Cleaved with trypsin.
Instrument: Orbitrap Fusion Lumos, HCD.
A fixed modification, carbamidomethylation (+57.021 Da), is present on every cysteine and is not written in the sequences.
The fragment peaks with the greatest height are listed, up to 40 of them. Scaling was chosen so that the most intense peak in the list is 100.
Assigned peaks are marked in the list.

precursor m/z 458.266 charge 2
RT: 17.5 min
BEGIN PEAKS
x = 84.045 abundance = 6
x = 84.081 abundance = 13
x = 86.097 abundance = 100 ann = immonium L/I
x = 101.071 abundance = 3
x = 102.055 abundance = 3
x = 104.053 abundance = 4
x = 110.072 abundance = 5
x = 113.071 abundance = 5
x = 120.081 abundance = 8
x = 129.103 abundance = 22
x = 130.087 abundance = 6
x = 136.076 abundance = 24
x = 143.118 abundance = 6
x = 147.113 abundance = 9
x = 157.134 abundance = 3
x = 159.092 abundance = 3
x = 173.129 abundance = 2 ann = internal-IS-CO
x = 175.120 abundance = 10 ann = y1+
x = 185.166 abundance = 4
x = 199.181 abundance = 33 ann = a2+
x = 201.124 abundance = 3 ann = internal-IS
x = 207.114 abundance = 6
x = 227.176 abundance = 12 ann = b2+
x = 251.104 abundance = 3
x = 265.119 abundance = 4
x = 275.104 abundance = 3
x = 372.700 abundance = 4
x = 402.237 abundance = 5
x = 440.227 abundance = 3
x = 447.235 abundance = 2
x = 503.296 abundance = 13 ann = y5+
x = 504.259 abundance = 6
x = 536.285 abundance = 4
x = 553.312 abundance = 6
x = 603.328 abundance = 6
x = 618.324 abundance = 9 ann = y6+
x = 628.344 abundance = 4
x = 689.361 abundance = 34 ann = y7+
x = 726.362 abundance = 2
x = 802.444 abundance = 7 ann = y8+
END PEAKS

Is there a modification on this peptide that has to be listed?
Yes. Mods: deamidation on N4.

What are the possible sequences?
ILAN[+0.9840]GAISR, 98%

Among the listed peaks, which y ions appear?
y1, y5, y6, y7 and y8.

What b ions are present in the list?
b2.